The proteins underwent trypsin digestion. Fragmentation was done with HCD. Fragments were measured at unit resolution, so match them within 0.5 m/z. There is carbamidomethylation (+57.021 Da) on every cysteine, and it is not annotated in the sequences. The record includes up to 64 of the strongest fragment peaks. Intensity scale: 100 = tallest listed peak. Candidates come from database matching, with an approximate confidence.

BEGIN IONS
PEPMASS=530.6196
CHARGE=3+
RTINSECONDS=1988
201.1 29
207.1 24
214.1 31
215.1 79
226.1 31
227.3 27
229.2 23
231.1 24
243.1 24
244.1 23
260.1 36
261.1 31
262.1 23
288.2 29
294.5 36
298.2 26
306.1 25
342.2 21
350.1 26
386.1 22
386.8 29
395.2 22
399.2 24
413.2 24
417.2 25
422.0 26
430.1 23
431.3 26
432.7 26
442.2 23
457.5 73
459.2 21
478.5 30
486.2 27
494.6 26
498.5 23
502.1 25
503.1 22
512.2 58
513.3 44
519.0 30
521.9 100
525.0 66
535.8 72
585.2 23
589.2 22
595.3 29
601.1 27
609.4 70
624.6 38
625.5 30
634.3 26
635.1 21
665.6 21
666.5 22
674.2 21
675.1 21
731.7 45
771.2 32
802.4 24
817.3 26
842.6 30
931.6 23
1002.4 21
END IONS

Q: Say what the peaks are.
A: 260.1 y2+ | 634.3 y5+ | 771.2 y6+ | 842.6 y7+ | 422.0 y7++ | 589.2 y10++ | 624.6 y11++ | 674.2 y12++ | 731.7 y13++ | 243.1 b2+ | 342.2 b3+ | 413.2 b4+ | 207.1 b4++ | 585.2 b6+ | 535.8 b10++ | 609.4 b11++ | 395.2 b4-H2O+ | 215.1 a2+

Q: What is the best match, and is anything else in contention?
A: KNVADGYAHNFLIK
Match probability: 0.99
Lower-ranked matches: -

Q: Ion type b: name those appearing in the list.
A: b2, b3, b4, b6, b10 and b11.

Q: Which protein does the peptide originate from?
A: Large ribosomal subunit protein bL9 (rplI, P37437), residues 19 to 32.

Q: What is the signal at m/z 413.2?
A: Assignment for m/z 413.2: b4+, i.e. the first 4 residues (KNVA), charge 1+.